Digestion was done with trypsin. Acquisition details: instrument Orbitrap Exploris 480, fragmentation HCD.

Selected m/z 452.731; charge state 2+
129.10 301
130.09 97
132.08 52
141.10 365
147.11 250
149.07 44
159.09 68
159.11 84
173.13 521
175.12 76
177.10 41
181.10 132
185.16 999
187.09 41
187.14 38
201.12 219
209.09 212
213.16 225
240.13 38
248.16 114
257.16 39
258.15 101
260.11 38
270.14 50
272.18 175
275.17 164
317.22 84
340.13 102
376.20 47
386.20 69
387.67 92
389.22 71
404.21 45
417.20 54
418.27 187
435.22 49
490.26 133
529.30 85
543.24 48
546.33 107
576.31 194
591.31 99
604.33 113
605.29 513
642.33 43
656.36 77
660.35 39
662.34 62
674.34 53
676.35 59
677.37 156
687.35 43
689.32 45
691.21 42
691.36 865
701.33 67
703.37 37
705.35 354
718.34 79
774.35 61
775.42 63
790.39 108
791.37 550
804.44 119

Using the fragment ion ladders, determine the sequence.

The precursor appears at m/z 452.731 with charge 2+; its neutral mass is 903.447 Da.

y-ion ladder, read starting at the C-terminus, from H2O plus a proton (19.018):
y1 147.11: +128.09 = K
y2 275.17: +128.06 = Q
y3 389.22: +114.05 = N
y4 490.26: +101.04 = T
y5 605.29: +115.03 = D
y6 791.37: +186.08 = W
Spacing between the final y ion and MH+: 113.08 = L/I

The match is IWDTNQK (calculated mass 903.445 Da). These steps cannot tell L from I.

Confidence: very high
Fragment annotation: 129.10 -> y1-18; 130.09 -> y1-17; 147.11 -> y1; 159.09 -> imm(W); 258.15 -> y2-17; 272.18 -> a2; 275.17 -> y2; 389.22 -> y3; 490.26 -> y4; 605.29 -> y5; 774.35 -> y6-17; 791.37 -> y6
Probable co-eluting peptide: EPMQTGIK, charge 2, m/z 452.23; its peaks: 317.22 -> y3; 418.27 -> y4; 546.33 -> y5; 677.37 -> y6